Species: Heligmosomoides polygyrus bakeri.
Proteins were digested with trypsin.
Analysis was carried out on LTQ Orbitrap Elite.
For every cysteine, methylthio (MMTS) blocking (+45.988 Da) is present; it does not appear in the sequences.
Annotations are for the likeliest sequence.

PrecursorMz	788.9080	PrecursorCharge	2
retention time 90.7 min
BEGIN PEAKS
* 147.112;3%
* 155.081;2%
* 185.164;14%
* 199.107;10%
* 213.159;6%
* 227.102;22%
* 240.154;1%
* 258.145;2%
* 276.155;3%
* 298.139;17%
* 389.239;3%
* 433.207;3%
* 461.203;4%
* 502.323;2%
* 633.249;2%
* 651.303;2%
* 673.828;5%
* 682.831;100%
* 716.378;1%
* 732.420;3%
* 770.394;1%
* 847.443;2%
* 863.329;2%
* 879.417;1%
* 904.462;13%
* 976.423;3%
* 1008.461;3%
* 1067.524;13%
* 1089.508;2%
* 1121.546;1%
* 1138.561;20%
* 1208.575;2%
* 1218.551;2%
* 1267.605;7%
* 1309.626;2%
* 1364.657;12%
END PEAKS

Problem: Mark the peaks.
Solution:
ion	m/z
y1 +K	147.112
y2 +E	276.155
y3 +L	389.239
y4 +L	502.323
y6 +TE	732.420
y7 +D	847.443
y8 +G	904.462
y9 +Y	1067.524
y10 +A	1138.561
y11 +E	1267.605
y12 +P	1364.657
y12^2	682.831
b2 +LV	213.159
y2-H2O	258.145
y12-H2O^2	673.828
a2	185.164
int PE-CO	199.107
int PE	227.102
int PEA	298.139
int PEAY	461.203
int PEAYGD	633.249

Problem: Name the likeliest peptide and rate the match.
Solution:
  LVPEAYGDTELLEK: 99%

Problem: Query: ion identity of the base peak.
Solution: The signal at m/z 682.831 corresponds to y12^2, namely the last 12 residues (PEAYGDTELLEK), charge 2+.

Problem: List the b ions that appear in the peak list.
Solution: b2.

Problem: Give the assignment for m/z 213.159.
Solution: m/z 213.159 is due to b2, that is, the first 2 residues (LV), charge 1+.

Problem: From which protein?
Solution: Cysteine--tRNA ligase, cytoplasmic (HPBE_LOCUS8708, A0A3P8BY08), residues 284 to 297.